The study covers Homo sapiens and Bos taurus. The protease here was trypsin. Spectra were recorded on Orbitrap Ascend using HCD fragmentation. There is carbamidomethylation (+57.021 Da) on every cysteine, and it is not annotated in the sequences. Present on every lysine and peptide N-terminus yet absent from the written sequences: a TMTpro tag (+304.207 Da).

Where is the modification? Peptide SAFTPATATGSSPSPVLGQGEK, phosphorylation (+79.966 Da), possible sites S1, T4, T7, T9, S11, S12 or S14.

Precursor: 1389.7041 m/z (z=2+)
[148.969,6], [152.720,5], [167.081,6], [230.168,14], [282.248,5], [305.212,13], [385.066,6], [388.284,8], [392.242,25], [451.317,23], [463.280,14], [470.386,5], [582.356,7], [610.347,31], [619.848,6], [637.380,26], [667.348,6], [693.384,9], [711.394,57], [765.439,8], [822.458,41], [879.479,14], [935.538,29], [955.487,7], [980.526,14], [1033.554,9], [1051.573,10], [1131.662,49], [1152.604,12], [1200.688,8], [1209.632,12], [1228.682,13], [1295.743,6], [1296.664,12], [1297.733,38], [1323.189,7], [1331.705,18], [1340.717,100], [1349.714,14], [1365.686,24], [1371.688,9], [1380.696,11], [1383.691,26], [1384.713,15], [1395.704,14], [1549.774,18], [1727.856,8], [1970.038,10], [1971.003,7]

Modification at S14 explains b12+ at 1383.691 and y10+ at 1395.704; modification at S12 does not. A modification at S14 accounts for b11+ at 1296.664, b12+ at 1383.691 and y10+ at 1395.704, whereas one at S11 does not. A fit to b11+ at 1296.664, b12+ at 1383.691 and y10+ at 1395.704 is obtained with S14 and not with T9. The residue carrying it is S14: SAFTPATATGSSPS[Phospho]PVLGQGEK.

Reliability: near certain, 99%
Fragment assignments: parent-H3PO4++ (1340.717), b4+ (711.394), y8+ (1131.662), y5+ (822.458), y10-H3PO4+ (1297.733), b3+ (610.347), y6+ (935.538), b12+ (1383.691), y3+ (637.380), b1+ (392.242), b12-H2O+ (1365.686), y1+ (451.317), b14-H3PO4+ (1549.774), b7+ (980.526), y10+ (1395.704), b2+ (463.280), b6+ (879.479), intact tag (305.212), b11+ (1296.664), b9+ (1152.604), b10+ (1209.632), parent-H2O++ (1380.696), y18-H3PO4+ (1970.038), b8+ (1051.573), b4-H2O+ (693.384), b8-H2O+ (1033.554), y14+ (1727.856), y9-H3PO4+ (1200.688), y4+ (765.439), a3+ (582.356)